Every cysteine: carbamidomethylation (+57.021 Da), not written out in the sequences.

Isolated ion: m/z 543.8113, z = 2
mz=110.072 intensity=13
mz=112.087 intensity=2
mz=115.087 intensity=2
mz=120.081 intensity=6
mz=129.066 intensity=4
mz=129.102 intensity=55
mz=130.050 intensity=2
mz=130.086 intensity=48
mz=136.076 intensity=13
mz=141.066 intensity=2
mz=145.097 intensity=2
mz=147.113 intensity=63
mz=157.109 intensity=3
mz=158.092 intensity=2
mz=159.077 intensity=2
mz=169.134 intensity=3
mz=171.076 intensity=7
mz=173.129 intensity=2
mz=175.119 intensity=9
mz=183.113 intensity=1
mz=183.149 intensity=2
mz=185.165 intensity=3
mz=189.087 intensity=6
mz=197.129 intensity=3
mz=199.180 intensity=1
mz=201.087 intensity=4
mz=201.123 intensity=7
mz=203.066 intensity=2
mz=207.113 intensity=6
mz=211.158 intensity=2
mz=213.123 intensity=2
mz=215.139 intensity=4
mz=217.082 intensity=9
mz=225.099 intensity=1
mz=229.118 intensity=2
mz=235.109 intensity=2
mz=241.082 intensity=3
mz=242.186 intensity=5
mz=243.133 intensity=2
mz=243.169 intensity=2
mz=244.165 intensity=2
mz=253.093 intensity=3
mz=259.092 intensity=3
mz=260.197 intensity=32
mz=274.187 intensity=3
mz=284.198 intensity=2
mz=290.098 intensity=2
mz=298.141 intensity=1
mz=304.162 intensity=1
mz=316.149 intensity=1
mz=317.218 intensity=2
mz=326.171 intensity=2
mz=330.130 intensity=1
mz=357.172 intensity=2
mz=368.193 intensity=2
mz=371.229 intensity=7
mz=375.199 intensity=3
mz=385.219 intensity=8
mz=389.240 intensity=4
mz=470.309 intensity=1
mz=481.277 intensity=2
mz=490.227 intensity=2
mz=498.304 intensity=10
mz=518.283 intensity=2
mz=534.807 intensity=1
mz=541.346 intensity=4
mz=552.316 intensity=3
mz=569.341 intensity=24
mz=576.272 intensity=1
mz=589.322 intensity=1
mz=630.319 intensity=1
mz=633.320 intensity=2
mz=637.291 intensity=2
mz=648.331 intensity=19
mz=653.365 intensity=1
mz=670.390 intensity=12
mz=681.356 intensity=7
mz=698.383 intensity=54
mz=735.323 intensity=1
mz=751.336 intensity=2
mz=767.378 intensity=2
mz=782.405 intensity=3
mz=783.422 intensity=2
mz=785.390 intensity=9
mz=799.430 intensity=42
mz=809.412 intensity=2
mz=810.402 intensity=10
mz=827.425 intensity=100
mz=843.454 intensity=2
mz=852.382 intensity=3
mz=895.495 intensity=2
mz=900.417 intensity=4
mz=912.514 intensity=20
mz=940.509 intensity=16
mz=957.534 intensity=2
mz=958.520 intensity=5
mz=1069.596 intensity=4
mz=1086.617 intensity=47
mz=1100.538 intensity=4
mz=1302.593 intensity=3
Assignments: 112.087 (R-NH3 immonium), 129.102 (y1-H2O), 130.086 (y1-NH3), 147.113 (y1), 201.087 (int. AE), 201.123 (int. VE-CO), 215.139 (int. EL-CO), 229.118 (int. VE), 241.082 (int. EE-H2O), 242.186 (y2-H2O), 243.133 (int. EL), 243.169 (y2-NH3), 259.092 (int. EE), 260.197 (y2), 330.130 (int. AEE), 368.193 (b3-NH3), 371.229 (y3-H2O), 385.219 (b3), 389.240 (y3), 470.309 (a4), 481.277 (b4-NH3), 498.304 (b4), 518.283 (y4), 534.807 (precursor-H2O^2), 541.346 (a5), 552.316 (b5-NH3), 569.341 (b5), 589.322 (y5), 670.390 (a6), 681.356 (b6-NH3), 698.383 (b6), 799.430 (a7), 809.412 (b7-H2O), 810.402 (b7-NH3), 827.425 (b7), 912.514 (a8), 940.509 (b8), 1086.617 (precursor)
Candidates:
* RVELAEELK, 0.99
Modifications: none
Calculated mass: 1085.6081 Da
Precursor error: -0.0 ppm
Matched intensity: 74%
Bonds covered: 6 of 8
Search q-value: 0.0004
Neutral mass: 1085.608 Da
Residues the ladder does not order: R1-E3

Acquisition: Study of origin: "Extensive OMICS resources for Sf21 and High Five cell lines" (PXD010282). Organisms in this study: Spodoptera frugiperda and Trichoplusia ni. The sample: strain: Sf21; material: cells; extract: tryptic peptides, high pH reversed-phase prefractionated; method: MaxQuant Andromeda peak list, HCD FTMS. Proteolysis was carried out with trypsin. Where isotope peaks gave a fragment's charge, it was converted to its singly charged m/z.